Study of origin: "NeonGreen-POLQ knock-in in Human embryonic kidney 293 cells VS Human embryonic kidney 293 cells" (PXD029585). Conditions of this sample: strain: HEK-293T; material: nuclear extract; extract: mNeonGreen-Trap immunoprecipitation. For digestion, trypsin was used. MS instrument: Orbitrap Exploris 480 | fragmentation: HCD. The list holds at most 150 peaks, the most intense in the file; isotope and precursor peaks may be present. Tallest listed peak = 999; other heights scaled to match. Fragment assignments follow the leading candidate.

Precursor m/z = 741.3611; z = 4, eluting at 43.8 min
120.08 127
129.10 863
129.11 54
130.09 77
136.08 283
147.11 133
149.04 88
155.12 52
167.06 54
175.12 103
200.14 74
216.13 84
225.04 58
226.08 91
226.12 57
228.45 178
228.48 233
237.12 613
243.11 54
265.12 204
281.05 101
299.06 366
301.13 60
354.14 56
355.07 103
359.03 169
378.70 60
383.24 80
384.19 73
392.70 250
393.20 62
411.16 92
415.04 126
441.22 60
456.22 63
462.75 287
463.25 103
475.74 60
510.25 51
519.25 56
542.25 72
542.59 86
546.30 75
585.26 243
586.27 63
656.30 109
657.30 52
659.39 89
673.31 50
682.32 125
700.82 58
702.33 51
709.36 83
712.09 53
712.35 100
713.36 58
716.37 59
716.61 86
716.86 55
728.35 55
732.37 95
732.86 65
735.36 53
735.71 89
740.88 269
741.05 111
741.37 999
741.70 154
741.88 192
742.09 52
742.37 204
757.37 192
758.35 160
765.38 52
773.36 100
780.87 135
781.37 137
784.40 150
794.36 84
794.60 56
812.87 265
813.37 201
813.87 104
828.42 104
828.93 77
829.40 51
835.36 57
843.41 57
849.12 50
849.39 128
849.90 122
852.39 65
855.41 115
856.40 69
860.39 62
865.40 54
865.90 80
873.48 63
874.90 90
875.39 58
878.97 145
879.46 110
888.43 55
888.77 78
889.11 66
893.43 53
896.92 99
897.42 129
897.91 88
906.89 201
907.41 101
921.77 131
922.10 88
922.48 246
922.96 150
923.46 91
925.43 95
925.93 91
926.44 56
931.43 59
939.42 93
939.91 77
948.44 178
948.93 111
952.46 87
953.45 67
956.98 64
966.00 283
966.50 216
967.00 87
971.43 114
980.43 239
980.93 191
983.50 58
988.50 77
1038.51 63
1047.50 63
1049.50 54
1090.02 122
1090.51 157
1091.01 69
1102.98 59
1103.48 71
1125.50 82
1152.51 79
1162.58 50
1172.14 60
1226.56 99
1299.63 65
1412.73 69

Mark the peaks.
y1-H2O = 129.10, imm R = 129.11, y1-NH3 = 130.09, imm Y = 136.08, y1 = 147.11, b2 = 200.14, y3 = 383.24, b7-NH3^2+ = 384.19, b7^2+ = 392.70, b7^2+ 13C = 393.20, b8^2+ = 441.22, PSRD internal = 456.22, y4 = 546.30, PSRDE internal = 585.26, PSRDE internal 13C = 586.27, y5 = 659.39, b7 = 784.40, y14^2+ = 828.42, y22^3+ = 860.39, y7 = 873.48, y15^2+ = 878.97, y24^3+ = 921.77, y24^3+ 13C = 922.10, y16^2+ = 922.48, b25^3+ = 939.42, y17-H2O^2+ = 956.98, y17^2+ = 966.00, y17^2+ 13C = 966.50, y17^2+ 13C2 = 967.00, y19^2+ = 1090.02, b20^2+ = 1102.98, b20^2+ 13C = 1103.48, b21^2+ = 1152.51, y12 = 1412.73

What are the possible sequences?
KAPSRDEPC(triox)SSTSRPALEEDVIYHVK (confidence 0.90)